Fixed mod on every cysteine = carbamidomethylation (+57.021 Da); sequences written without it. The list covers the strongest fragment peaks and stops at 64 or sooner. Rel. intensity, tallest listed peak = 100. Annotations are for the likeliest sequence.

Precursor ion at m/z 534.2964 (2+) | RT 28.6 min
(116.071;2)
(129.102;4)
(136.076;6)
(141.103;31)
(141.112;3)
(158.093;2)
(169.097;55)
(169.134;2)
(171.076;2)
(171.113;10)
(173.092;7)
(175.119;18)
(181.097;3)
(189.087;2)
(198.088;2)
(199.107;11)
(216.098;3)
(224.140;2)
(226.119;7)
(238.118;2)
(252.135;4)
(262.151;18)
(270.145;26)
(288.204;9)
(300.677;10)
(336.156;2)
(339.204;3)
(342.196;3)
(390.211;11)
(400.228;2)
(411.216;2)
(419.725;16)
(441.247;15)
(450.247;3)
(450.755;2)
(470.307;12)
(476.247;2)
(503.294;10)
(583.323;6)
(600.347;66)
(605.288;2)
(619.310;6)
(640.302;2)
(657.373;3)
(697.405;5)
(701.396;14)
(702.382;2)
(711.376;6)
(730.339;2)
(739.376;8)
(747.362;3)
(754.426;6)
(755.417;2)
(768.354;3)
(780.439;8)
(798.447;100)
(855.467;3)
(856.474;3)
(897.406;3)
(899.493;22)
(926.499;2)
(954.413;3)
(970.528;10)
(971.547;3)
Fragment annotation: 175.119 -> y1, 262.151 -> y2, 390.211 -> y3, 503.294 -> y4, 600.347 -> y5, 300.677 -> y5²⁺, 701.396 -> y6, 798.447 -> y7, 899.493 -> y8, 450.247 -> y8²⁺, 970.528 -> y9, 169.097 -> b2, 270.145 -> b3, 158.093 -> y1-NH3, 583.323 -> y5-NH3, 342.196 -> y6-H2O²⁺, 780.439 -> y7-H2O, 441.247 -> y8-H2O²⁺, 252.135 -> b3-H2O, 141.103 -> a2, 171.113 -> internal TP-CO, 173.092 -> internal AT, 181.097 -> internal TP-H2O, 198.088 -> internal QS-H2O, 199.107 -> internal TP, 216.098 -> internal QS, 339.204 -> internal PLQ
Suggested sequence: PATPTPLQSR
How sure: confident
PTMs: none
Molecular formula: C46H78N14O15
Share of listed intensity explained: 76%
Taxon: Homo sapiens
Observed mass: 1066.578 Da
Stretches of unproven order: none

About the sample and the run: Organism: Homo sapiens. Ions fragmented via HCD.